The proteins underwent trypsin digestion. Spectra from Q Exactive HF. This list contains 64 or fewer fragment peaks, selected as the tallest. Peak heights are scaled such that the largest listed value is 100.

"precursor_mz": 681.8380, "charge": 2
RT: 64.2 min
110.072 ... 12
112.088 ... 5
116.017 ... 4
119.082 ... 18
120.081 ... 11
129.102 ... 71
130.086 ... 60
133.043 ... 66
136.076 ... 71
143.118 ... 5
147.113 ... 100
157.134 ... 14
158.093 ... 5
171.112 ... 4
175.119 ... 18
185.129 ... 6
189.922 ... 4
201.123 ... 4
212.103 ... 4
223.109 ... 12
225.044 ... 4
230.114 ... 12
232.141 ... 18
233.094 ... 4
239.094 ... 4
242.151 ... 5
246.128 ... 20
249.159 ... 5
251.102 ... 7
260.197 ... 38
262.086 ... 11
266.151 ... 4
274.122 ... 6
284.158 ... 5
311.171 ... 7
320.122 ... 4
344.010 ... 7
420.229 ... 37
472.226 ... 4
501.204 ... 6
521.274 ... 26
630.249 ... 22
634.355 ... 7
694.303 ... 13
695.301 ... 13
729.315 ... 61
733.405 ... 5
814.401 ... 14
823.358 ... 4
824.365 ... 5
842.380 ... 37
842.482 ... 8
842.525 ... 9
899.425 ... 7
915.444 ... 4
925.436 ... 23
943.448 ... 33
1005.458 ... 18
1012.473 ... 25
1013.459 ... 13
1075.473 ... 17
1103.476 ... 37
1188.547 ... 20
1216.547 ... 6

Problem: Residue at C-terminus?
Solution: K, lysine.

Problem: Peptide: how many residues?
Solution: Residues: 11.

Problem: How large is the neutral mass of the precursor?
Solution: Applying (m/z − 1.00728) × 2 yields 1361.661 Da.

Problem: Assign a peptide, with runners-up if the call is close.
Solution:
#1 NDRDEVLTC[Carbamidomethyl]IK (confidence 99%)

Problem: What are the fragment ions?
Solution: R-NH3 immonium at 112.088, y1-H2O at 129.102, y1-NH3 at 130.086, C(cam) immonium at 133.043, y1 at 147.113, C[Carbamidomethyl]I-CO internal at 246.128, y2 at 260.197, TC[Carbamidomethyl] internal at 262.086, C[Carbamidomethyl]I internal at 274.122, y3 at 420.229, b8^2+ at 472.226, b4 at 501.204, y4 at 521.274, b5 at 630.249, y5 at 634.355, b6 at 729.315, b8-H2O at 925.436, b8 at 943.448, b9 at 1103.476, b10 at 1216.547